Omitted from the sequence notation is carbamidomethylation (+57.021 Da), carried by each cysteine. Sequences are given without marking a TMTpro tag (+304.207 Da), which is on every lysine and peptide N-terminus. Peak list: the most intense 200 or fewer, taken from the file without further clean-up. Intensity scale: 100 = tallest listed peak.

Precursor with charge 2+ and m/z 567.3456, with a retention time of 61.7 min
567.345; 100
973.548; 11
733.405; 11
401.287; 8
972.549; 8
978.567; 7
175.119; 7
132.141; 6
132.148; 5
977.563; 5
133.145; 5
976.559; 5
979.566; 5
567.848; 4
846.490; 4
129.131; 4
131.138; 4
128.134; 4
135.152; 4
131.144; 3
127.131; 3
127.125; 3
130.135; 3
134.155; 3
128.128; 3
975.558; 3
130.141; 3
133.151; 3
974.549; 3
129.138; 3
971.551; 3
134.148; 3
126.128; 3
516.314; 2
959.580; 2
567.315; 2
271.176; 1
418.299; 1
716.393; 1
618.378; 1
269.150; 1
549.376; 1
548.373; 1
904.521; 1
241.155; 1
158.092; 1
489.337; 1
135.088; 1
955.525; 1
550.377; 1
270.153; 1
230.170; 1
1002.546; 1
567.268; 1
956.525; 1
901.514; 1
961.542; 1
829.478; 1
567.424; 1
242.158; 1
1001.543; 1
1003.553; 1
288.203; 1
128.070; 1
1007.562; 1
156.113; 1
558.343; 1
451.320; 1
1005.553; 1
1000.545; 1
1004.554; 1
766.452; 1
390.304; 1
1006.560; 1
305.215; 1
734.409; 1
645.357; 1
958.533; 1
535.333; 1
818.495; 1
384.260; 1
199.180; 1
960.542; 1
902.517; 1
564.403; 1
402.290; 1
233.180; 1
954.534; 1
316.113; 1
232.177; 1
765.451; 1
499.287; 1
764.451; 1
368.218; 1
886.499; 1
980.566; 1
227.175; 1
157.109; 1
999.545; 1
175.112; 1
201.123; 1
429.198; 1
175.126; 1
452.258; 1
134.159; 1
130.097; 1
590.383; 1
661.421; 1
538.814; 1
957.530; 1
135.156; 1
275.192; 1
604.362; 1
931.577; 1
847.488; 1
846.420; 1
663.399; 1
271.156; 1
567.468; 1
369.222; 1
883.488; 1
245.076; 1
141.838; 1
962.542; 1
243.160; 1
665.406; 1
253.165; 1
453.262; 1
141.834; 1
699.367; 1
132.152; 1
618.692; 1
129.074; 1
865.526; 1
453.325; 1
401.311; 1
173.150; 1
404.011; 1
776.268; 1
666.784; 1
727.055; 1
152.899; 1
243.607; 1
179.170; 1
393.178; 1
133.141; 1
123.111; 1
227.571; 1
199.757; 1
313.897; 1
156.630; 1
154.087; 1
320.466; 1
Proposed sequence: IAEDLLR
How sure: low
Competing matches: LAEDILR - low
Mass alone cannot separate the I and L versions.
Assignments (best match): 175.12 y1; 288.20 y2; 401.29 y3; 516.31 y4; 645.36 y5; 716.39 y6; 418.30 b1; 489.34 b2; 618.38 b3; 733.41 b4; 846.49 b5; 959.58 b6; 157.11 y1-H2O; 158.09 y1-NH3; 271.18 y2-NH3; 384.26 y3-NH3; 499.29 y4-NH3; 699.37 y6-NH3; 390.30 a1; 590.38 a3; 818.50 a5; 931.58 a6; 558.34 parent-H2O^2; 567.35 parent^2; 199.18 int LL-CO; 227.18 int LL; 245.08 int ED; 316.11 int AED; 429.20 int AEDL; 305.22 cleaved tag; 126.13 reporter ion; 127.13 reporter ion; 127.13 reporter ion; 128.13 reporter ion; 128.13 reporter ion; 129.13 reporter ion; 129.14 reporter ion; 130.14 reporter ion; 130.14 reporter ion; 131.14 reporter ion; 131.14 reporter ion; 132.14 reporter ion; 132.15 reporter ion; 132.15 reporter ion; 133.14 reporter ion; 133.15 reporter ion; 133.15 reporter ion; 134.15 reporter ion; 134.16 reporter ion; 134.16 reporter ion; 135.15 reporter ion; 135.16 reporter ion; 402.29 y3+i; 567.85 parent^2+i; 734.41 b4+i; 847.49 b5+i

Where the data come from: The sample comes from Mus musculus. Streptavidin bead enrichment of biotinylated proteins, on-bead trypsin digestion, TMTpro labelling, pooling, high-pH reversed-phase fractionation (6 or 12 fractions); nanoLC on Accucore C18 with FAIMS on Orbitrap Exploris 480 or Ascend, HCD MS2. The sample: extract: streptavidin-enriched biotinylated proteins; fraction: fraction 4. Digestion enzyme: trypsin. Dissociation method: HCD.